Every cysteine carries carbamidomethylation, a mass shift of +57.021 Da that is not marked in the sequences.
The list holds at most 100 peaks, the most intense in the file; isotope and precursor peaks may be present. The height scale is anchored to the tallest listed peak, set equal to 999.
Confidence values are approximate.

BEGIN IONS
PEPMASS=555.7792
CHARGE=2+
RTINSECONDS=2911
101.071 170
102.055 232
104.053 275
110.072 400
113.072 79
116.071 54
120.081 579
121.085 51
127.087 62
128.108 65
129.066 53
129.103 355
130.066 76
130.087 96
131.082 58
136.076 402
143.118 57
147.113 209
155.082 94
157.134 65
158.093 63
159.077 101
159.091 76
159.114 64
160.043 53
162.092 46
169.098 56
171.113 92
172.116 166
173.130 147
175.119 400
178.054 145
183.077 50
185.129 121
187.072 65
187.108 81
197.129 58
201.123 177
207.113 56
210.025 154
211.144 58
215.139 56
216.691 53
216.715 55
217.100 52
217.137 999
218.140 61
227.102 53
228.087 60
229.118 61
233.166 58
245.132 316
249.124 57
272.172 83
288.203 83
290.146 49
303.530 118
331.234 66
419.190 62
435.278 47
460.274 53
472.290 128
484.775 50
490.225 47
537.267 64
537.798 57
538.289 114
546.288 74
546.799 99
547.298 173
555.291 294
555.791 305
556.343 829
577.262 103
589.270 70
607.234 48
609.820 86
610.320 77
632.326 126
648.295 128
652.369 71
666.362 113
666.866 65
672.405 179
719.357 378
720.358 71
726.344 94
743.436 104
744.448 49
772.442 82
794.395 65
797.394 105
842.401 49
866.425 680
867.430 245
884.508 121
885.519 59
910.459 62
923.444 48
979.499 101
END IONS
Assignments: 217.137 [a_2] | 866.425 [y_8] | 120.081 [imm. F] | 719.357 [y_7] | 129.103 [y_1-H2O] | 245.132 [b_2] | 104.053 [imm. M] | 867.430 [y_8 iso1] | 102.055 [imm. E] | 147.113 [y_1] | 632.326 [y_6] | 130.087 [y_1-NH3] | 720.358 [y_7 iso1] | 331.234 [y_3] | 218.140 [a_2 iso1] | 460.274 [y_4] | 121.085 [imm. F iso1]
Top hit: MLFSGDEALK
Conf.: 0.99
PTMs: none
Calculated monoisotopic mass: 1109.5427 Da
Error: +1.0 ppm
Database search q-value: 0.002
Order not shown by the fragments: M1-L2, G5-D6, A8-L9

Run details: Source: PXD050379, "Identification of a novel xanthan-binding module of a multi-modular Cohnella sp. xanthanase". Origin (species): Cohnella sp. Conditions of this sample: strain: 56 VKM B-36720; genome: JAZDQE000000000; material: culture supernatant (secretome); extract: in-gel tryptic digest. Digestion: trypsin. Spectra were recorded on Q Exactive HF using HCD fragmentation.